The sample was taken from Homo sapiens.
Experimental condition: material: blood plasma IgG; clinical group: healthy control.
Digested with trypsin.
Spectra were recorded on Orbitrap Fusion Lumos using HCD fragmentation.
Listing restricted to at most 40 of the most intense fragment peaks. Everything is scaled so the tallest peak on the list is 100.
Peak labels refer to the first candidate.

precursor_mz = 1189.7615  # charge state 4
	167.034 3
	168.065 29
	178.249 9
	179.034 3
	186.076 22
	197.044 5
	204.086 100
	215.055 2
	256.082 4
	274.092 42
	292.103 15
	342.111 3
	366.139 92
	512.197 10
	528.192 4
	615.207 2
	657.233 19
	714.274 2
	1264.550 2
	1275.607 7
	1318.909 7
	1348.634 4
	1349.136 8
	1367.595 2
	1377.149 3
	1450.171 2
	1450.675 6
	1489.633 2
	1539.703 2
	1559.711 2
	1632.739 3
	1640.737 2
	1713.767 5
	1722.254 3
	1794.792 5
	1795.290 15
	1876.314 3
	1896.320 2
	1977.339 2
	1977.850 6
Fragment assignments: no ion series assigned
Proposed peptide: unidentified
Measured neutral mass: 4755.017 Da